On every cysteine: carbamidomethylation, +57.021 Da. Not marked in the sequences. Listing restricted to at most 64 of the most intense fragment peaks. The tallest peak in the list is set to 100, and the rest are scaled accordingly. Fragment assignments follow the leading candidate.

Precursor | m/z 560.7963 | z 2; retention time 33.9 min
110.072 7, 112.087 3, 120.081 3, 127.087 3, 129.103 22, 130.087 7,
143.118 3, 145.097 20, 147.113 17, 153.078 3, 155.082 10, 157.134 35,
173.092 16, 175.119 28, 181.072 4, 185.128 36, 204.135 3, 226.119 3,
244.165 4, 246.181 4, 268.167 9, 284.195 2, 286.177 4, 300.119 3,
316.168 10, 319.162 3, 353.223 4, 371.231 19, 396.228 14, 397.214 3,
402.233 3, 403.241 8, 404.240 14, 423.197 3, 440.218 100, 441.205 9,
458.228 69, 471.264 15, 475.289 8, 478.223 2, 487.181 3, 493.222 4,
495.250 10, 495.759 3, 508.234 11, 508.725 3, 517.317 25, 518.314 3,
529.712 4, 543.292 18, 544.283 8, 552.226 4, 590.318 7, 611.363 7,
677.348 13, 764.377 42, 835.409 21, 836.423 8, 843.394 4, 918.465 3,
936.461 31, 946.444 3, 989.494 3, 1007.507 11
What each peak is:
mz,ion
147.113,y1
475.289,y4
590.318,y5
677.348,y6
764.377,y7
835.409,y8
936.461,y9
1007.507,y10
185.128,b2
286.177,b3
129.103,y1-H2O
130.087,y1-NH3
918.465,y9-H2O
989.494,y10-H2O
495.250,y10-H2O^2+
268.167,b3-H2O
843.394,b9-H2O
157.134,a2
Interpretation: LATASSDNTIK
ID confidence: tentative, 50%
Lower-ranked matches: IATASSDNTIK (tentative, 50%)
Observed mass: 1119.578 Da

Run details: Digestion was done with trypsin. The data come from Q Exactive.